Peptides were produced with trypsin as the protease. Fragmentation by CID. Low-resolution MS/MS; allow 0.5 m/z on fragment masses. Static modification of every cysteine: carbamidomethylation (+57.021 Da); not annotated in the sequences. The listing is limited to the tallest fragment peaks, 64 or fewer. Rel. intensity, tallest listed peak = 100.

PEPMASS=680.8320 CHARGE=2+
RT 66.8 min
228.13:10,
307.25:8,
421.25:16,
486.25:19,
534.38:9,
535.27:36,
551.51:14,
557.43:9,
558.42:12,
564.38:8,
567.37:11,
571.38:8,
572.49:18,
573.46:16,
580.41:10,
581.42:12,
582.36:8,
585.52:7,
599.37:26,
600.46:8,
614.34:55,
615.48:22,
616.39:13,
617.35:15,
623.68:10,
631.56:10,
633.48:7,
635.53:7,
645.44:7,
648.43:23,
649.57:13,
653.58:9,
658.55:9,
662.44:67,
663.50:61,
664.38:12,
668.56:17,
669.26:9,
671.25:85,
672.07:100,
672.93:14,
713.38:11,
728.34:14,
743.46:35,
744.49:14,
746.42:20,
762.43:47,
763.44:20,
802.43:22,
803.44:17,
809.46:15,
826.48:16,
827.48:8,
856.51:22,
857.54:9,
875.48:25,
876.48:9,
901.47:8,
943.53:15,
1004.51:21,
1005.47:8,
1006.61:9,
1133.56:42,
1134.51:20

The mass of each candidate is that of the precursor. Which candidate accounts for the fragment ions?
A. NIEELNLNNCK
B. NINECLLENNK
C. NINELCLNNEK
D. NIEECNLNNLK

Answer: A

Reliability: confident
Labelled peaks: 672.07 p-H2O++ | 762.43 y6+ | 1133.56 y9+ | 535.27 y4+ | 599.37 b5+ | 875.48 y7+ | 648.43 y5+ | 1004.51 y8+ | 1134.51 y9+ iso1 | 763.44 y6+ iso1 | 486.25 b4+ | 826.48 b7+ | 421.25 y3+ | 809.46 b7-NH3+ | 649.57 y5+ iso1 | 581.42 b5-H2O+ | 713.38 b6+ | 567.37 y9++ | 228.13 b2+ | 876.48 y7+ iso1 | 571.38 a5+ | 827.48 b7+ iso1 | 600.46 b5+ iso1 | 1005.47 y8+ iso1 | 307.25 y2+